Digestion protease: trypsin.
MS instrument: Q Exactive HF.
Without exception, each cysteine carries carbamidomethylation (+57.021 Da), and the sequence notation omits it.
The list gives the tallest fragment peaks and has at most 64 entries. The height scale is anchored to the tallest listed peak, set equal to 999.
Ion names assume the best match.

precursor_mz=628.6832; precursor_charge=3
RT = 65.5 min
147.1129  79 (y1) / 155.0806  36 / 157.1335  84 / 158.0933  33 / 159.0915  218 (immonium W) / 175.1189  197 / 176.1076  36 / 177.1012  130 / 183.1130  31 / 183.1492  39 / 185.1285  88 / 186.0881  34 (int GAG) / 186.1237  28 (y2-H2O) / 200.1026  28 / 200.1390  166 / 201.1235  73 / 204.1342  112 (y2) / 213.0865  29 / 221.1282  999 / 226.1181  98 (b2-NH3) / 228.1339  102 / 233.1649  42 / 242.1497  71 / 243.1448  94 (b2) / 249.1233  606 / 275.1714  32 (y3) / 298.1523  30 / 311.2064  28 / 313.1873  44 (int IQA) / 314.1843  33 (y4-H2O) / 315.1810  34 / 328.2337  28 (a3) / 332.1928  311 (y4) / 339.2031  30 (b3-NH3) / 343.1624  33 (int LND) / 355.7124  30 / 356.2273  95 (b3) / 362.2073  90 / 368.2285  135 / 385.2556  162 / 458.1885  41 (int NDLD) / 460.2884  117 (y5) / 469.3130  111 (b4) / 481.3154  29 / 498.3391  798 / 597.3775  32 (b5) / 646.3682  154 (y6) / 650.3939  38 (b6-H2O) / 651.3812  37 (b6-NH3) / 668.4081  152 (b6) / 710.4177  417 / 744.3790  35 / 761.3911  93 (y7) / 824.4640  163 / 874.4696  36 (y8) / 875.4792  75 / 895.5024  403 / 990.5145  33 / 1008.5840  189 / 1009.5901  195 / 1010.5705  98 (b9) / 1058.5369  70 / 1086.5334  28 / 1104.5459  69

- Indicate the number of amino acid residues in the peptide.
  Its length is 17 residues.

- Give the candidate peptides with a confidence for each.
  KNIIQALNDLDWKGAGK (prob. 99%)